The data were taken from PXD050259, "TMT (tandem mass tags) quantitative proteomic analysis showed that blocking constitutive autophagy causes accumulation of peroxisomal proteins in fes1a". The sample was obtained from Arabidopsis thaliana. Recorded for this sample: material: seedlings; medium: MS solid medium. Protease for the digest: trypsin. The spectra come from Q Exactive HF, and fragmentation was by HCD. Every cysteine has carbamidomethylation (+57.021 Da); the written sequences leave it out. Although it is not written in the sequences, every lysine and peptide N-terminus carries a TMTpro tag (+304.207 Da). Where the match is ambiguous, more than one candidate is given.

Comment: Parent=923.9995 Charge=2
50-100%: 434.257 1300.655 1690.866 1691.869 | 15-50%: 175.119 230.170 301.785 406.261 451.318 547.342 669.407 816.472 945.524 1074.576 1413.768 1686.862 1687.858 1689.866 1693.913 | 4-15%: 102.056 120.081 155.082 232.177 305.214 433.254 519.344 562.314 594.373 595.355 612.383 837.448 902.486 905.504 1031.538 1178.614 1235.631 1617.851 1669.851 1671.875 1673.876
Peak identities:
175.119: y1
612.383: y6
669.407: y7
816.472: y8
945.524: y9
1074.576: y10
1300.655: y12
434.257: b1
547.342: b2
902.486: b5
1031.538: b6
1235.631: b8
595.355: y6-NH3
406.261: a1
519.344: a2
155.082: int. GP
102.056: Imm-E
120.081: Imm-F
305.214: intact tag
Likeliest peptide: ELPEEEFGPGIGIR
Conf.: 0.99
Molecular formula: C77[13C]7H132N18[15N]2O26
Theoretical neutral mass: 1845.9797 Da
Error: +2.6 ppm
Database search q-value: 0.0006
Precursor neutral mass: 1845.984 Da
Order not shown by the fragments: P3-E4, P9-I13